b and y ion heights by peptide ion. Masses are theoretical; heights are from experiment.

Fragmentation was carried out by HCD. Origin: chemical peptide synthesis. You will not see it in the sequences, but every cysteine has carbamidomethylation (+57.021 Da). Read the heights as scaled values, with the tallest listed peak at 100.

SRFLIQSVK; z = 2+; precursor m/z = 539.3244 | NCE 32
931.536=40 = b8
834.508=11 = y7
832.468=67 = b7
745.436=41 = b6
687.440=5 = y6
617.377=54 = b5
574.356=10 = y5
504.293=26 = b4
495.808=2 = y8²⁺
466.272=1 = b8²⁺
461.272=13 = y4
417.758=1 = y7²⁺
416.737=19 = b7²⁺
391.209=4 = b3
373.221=18 = b6²⁺
333.213=32 = y3
309.192=5 = b5²⁺
252.650=1 = b4²⁺
246.181=31 = y2
244.140=10 = b2
147.113=100 = y1

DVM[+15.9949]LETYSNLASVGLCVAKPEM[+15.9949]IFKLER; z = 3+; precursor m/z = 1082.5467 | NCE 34
1806.960=4 = y15
1476.824=4 = y12
1386.209=5 = y24²⁺
1377.756=12 = y11
1321.688=10 = y23²⁺
1306.719=9 = y10
1271.164=6 = y22²⁺
1189.632=9 = y21²⁺
1178.624=32 = y9
1146.116=3 = y20²⁺
1083.035=19 = b20²⁺
1032.553=10 = y18²⁺
997.034=9 = y17²⁺
953.518=6 = y16²⁺
903.984=7 = y15²⁺
692.409=7 = y5
604.265=7 = b5
589.816=6 = y9²⁺
545.341=5 = y4
475.222=14 = b4
417.246=5 = y3
362.138=100 = b3
304.162=3 = y2
215.103=24 = b2
175.119=16 = y1

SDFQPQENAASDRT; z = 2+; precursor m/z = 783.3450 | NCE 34
1363.624=1 = y12
1216.555=2 = y11
1088.497=100 = y10
1017.427=1 = b9
991.444=7 = y9
863.385=13 = y8
832.347=1 = b7
734.343=15 = y7
703.305=1 = b6
620.300=9 = y6
575.246=1 = b5
549.263=12 = y5
544.752=18 = y10²⁺
496.226=1 = y9²⁺
478.226=11 = y4
432.196=1 = y8²⁺
391.194=3 = y3
350.135=22 = b3
276.167=22 = y2
203.066=19 = b2

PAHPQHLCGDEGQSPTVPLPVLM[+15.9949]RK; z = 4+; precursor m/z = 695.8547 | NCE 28
1000.501=5 = y18²⁺
969.591=100 = y8
920.485=8 = y17²⁺
906.410=20 = b17²⁺
872.539=6 = y7
856.876=37 = b16²⁺
826.735=5 = b23³⁺
781.410=11 = b7
769.940=8 = y14²⁺
759.455=90 = y6
757.826=89 = b14²⁺
714.310=68 = b13²⁺
677.400=10 = y12²⁺
668.326=15 = b6
662.402=6 = y5
650.280=11 = b12²⁺
633.884=9 = y11²⁺
621.770=13 = b11²⁺
571.586=6 = b16³⁺
563.333=7 = y4
557.248=13 = b10²⁺
534.834=6 = y9²⁺
531.267=5 = b5
505.553=5 = b14³⁺
485.299=54 = y8²⁺
476.542=4 = b13³⁺
391.209=7 = b7²⁺
380.231=56 = y6²⁺
306.156=16 = b3
169.097=8 = b2
147.113=9 = y1

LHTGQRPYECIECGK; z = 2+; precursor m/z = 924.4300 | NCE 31
1701.747=5 = b14
1644.726=4 = b13
1597.710=33 = y13
1496.662=18 = y12
1484.695=64 = b12
1355.652=31 = b11
1311.582=9 = y10
1242.568=8 = b10
1155.481=24 = y9
1082.538=26 = b9
953.495=8 = b8
895.365=8 = y7
867.888=52 = y14²⁺
851.377=23 = b14²⁺
822.867=28 = b13²⁺
799.359=50 = y13²⁺
766.322=20 = y6
748.835=5 = y12²⁺
742.851=32 = b12²⁺
693.379=24 = b6
678.330=14 = b11²⁺
621.788=26 = b10²⁺
606.292=9 = y5
537.278=4 = b5
493.208=48 = y4
364.165=100 = y3
352.198=21 = b3
251.150=78 = b2
204.134=32 = y2
147.113=8 = y1

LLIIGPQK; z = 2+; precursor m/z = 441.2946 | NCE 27
768.498=17 = y7
735.476=1 = b7
655.414=100 = y6
542.330=51 = y5
453.344=1 = b4
429.246=47 = y4
384.753=1 = y7²⁺
372.224=11 = y3
340.259=12 = b3
328.211=4 = y6²⁺
275.171=1 = y2
271.668=1 = y5²⁺
227.175=61 = b2
147.113=2 = y1

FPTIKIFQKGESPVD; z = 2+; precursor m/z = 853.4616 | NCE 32
1461.795=16 = y13
1376.757=24 = b12
1360.747=17 = y12
1289.725=24 = b11
1247.663=49 = y11
1119.568=43 = y10
1103.661=18 = b9
1006.484=33 = y9
975.566=14 = b8
859.416=13 = y8
847.508=22 = b7
786.943=30 = b14²⁺
779.927=17 = y14²⁺
737.409=15 = b13²⁺
731.357=45 = y7
700.439=34 = b6
688.882=28 = b12²⁺
624.335=14 = y11²⁺
587.355=19 = b5
459.260=24 = b4
417.198=30 = y4
346.176=49 = b3
330.166=100 = y3
245.128=31 = b2
233.113=17 = y2

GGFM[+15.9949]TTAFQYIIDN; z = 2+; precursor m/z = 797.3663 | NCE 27
1461.672=1 = b13
1346.645=9 = b12
1233.561=29 = b11
1120.477=43 = b10
983.483=2 = y8
957.413=30 = b9
912.446=7 = y7
829.355=12 = b8
765.378=10 = y6
682.286=14 = b7
637.319=14 = y5
611.249=7 = b6
474.256=15 = y4
409.154=13 = b4
361.172=52 = y3
262.119=8 = b3
248.088=100 = y2
133.061=45 = y1

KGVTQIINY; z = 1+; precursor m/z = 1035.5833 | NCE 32
854.509=25 = b8
740.466=66 = b7
627.382=100 = b6
514.298=35 = b5
409.208=5 = y3
296.124=4 = y2
285.192=13 = b3

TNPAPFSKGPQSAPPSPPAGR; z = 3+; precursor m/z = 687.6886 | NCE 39
1218.623=33 = y13
1161.601=15 = y12
936.490=10 = y10
900.457=16 = b9
849.458=11 = y9
839.439=14 = y17²⁺
778.421=100 = y8
717.378=19 = y15²⁺
681.368=55 = y7
673.862=10 = y14²⁺
584.315=15 = y6
497.283=41 = y5
450.732=4 = b9²⁺
422.222=4 = b8²⁺
400.230=8 = y4
389.714=48 = y8²⁺
384.188=6 = b4
341.188=18 = y7²⁺
313.151=13 = b3
249.145=20 = y5²⁺
232.140=6 = y2
216.098=66 = b2
175.119=30 = y1

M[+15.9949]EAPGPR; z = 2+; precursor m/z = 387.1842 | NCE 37
626.326=8 = y6
497.283=24 = y5
426.246=100 = y4
348.122=5 = b3
329.193=20 = y3
277.085=12 = b2
272.172=8 = y2
213.627=17 = y4²⁺
175.119=91 = y1

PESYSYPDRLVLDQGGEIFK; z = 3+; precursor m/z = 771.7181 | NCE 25
1307.627=2 = b11
1108.547=23 = y19²⁺
1044.026=100 = y18²⁺
1010.487=3 = b18²⁺
1006.520=12 = y9
1000.510=21 = y17²⁺
953.945=8 = b17²⁺
918.978=38 = y16²⁺
893.436=7 = y8
875.462=22 = y15²⁺
793.930=42 = y14²⁺
778.409=14 = y7
768.372=10 = b13²⁺
745.404=2 = y13²⁺
727.293=5 = b6
710.859=5 = b12²⁺
687.891=7 = y12²⁺
654.317=14 = b11²⁺
650.351=5 = y6
604.783=5 = b10²⁺
564.230=3 = b5
548.241=3 = b9²⁺
477.198=10 = b4
407.265=5 = y3
314.135=21 = b3
294.181=11 = y2
227.103=58 = b2
147.113=8 = y1

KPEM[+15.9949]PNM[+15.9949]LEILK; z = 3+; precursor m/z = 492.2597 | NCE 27
1215.575=3 = b10
1102.491=9 = b9
973.539=6 = y8
876.486=8 = y7
860.364=15 = b7
762.443=61 = y6
713.329=36 = b6
673.838=11 = y11²⁺
664.833=2 = b11²⁺
615.408=100 = y5
608.291=6 = b10²⁺
599.286=4 = b5
560.791=7 = y9²⁺
551.749=12 = b9²⁺
502.324=96 = y4
502.233=68 = b4
487.273=52 = y8²⁺
430.686=73 = b7²⁺
381.725=11 = y6²⁺
373.281=37 = y3
357.168=37 = b6²⁺
355.198=16 = b3
308.207=4 = y5²⁺
260.197=39 = y2
251.620=5 = b4²⁺
226.155=22 = b2
147.113=53 = y1

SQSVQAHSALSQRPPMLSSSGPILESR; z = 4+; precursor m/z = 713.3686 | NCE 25
1069.026=18 = b21²⁺
1057.057=4 = y20²⁺
1040.516=7 = b20²⁺
1032.532=10 = y10
1013.541=3 = y19²⁺
997.000=7 = b19²⁺
978.023=4 = y18²⁺
953.484=13 = b18²⁺
945.500=11 = y9
921.481=9 = y17²⁺
909.968=19 = b17²⁺
879.126=100 = y25³⁺
858.468=15 = y8
853.426=20 = b16²⁺
850.115=9 = y24³⁺
817.092=5 = y23³⁺
774.406=5 = y22³⁺
771.436=27 = y7
750.727=2 = y21³⁺
739.379=3 = b14²⁺
738.353=3 = b7
735.885=2 = y14²⁺
690.853=7 = b13²⁺
687.358=5 = y13²⁺
635.992=7 = b18³⁺
617.362=8 = y5
606.981=6 = b17³⁺
573.312=2 = y11²⁺
569.286=5 = b16³⁺
548.773=1 = b11²⁺
530.257=2 = b5
516.770=4 = y10²⁺
504.278=31 = y4
473.254=6 = y9²⁺
448.715=1 = b9²⁺
429.738=6 = y8²⁺
391.194=16 = y3
386.222=18 = y7²⁺
357.711=53 = y6²⁺
303.130=6 = b3
262.151=11 = y2
216.098=63 = b2
175.119=3 = y1